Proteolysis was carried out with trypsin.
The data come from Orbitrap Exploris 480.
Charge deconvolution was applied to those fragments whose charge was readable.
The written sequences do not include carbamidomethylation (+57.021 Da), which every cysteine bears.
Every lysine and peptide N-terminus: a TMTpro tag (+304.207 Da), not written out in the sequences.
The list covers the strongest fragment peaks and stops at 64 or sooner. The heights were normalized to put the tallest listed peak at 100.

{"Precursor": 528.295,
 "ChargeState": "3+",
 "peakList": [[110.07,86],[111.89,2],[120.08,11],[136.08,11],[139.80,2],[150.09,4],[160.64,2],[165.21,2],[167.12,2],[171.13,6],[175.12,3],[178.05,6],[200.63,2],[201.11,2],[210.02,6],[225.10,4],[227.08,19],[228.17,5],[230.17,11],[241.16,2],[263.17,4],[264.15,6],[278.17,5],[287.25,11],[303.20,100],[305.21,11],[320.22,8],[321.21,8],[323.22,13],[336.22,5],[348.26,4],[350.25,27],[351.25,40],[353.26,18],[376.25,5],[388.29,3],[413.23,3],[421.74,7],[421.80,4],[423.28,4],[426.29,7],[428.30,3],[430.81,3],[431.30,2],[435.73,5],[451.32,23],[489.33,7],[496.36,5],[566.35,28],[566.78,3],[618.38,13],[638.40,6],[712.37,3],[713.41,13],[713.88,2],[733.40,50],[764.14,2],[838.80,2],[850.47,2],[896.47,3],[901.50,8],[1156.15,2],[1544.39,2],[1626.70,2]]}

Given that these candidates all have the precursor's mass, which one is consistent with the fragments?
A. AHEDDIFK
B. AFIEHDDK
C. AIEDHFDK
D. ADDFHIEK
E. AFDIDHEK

Answer C: AIEDHFDK.

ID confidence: 99%
Interpreted peaks:
110.07	immonium H
120.08	immonium F
305.21	intact tag
348.26	a1
376.25	b1
435.73	b5²⁺
451.32	y1
489.33	b2
566.35	y2
566.78	b7²⁺
618.38	b3
713.41	y3
733.40	b4
850.47	y4